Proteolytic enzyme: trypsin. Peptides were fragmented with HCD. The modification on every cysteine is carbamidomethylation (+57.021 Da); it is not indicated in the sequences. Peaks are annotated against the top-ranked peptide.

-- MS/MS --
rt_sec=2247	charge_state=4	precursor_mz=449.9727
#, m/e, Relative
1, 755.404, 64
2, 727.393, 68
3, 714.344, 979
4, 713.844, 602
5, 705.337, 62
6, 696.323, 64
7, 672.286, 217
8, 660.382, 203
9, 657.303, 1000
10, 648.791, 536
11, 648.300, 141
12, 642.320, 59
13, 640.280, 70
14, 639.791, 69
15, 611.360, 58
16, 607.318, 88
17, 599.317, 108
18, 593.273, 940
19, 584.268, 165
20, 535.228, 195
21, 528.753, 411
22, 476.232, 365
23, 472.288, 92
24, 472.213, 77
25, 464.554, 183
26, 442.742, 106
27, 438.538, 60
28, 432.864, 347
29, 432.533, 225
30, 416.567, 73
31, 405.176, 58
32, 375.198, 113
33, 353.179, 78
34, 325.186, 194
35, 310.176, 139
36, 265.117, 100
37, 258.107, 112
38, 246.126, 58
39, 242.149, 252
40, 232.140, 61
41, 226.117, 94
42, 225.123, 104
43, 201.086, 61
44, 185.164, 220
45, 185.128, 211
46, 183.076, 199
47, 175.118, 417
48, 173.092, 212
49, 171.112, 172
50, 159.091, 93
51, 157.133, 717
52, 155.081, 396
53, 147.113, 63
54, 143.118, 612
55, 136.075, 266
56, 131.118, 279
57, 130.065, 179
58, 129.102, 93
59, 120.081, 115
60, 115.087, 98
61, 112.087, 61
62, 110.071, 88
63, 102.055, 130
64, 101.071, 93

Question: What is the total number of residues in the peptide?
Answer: Residue count: 15.

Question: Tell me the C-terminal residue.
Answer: Residue: arginine (R).

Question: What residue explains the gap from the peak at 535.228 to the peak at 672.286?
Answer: Delta = 137.058; match: histidine (H) (residue mass 137.059).

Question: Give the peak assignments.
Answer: 175.118 (y1+ +R); 375.198 (y3+ +AE); 535.228 (y4+ +C); 672.286 (y5+ +H); 472.213 (y7++ +RD); 528.753 (y8++ +I); 593.273 (y9++ +E); 657.303 (y10++ +Q); 438.538 (y10+++); 713.844 (y11++ +L); 476.232 (y11+++); 201.086 (b2+ +EA); 584.268 (y9-H2O++); 648.300 (y10-H2O++); 648.791 (y10-NH3++); 705.337 (y11-NH3++); 183.076 (b2-H2O+); 353.179 (b4-H2O+); 102.055 (a1+); 173.092 (a2+); 143.118 (internal AV-CO); 171.112 (internal AV); 242.149 (internal LQ); 258.107 (internal QE); 101.071 (immonium Q); 110.071 (immonium H); 112.087 (immonium R-NH3); 714.344 (y11++ iso1)

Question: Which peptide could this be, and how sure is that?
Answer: EAAVLQEIRDHCAER
Estimated confidence: high